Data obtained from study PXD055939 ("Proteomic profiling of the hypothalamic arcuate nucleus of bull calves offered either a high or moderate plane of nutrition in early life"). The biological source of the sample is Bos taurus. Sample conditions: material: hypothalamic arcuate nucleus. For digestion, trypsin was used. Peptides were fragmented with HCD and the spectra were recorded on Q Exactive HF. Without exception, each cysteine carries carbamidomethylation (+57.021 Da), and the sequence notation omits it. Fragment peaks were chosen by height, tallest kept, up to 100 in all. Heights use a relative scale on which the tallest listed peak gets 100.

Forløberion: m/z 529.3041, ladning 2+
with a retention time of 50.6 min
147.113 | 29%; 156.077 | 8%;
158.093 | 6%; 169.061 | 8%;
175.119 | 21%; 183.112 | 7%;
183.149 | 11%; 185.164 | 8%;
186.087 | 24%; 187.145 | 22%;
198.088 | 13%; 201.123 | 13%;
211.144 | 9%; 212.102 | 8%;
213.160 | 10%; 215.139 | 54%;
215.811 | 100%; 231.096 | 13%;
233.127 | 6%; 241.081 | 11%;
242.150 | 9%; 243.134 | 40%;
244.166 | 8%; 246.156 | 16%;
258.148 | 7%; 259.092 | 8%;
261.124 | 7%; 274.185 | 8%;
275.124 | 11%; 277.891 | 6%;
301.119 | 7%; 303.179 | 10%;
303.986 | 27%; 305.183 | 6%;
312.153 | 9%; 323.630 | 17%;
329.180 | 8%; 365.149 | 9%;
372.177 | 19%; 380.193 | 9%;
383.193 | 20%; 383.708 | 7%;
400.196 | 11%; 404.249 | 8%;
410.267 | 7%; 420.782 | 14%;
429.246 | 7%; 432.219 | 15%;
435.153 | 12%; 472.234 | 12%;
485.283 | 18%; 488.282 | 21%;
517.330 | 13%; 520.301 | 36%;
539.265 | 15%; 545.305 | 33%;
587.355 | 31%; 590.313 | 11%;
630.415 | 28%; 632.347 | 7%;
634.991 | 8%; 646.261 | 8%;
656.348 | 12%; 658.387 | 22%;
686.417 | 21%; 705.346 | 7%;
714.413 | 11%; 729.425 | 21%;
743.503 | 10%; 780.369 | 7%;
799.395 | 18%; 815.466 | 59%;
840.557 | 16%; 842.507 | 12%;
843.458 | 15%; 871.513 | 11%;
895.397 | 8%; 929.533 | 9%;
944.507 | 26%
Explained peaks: y1 = 175.119, y2 = 303.179, y3 = 432.219, y4 = 545.305, y5 = 658.387, y6 = 729.425, y7 = 842.507, y8 = 929.533, b3 = 329.180, y1-NH3 = 158.093, b2-H2O = 198.088, b3-NH3 = 312.153, b4-NH3 = 383.193, prec-H2O++ = 520.301
Best match: QSLALIEQR
Reliability: 99%
Other possibilities: none in contention
Chemical formula: C45H80N14O15; Theoretical neutral mass: 1056.5928 Da; Mass error: +0.8 ppm; Bond coverage: 8 of 8; Protein match: Sodium channel protein (SCN9A, M0QVY7); Position in protein: 18-26; Taxon: Bos taurus; Measured neutral mass: 1056.594 Da; Order taken from the database: none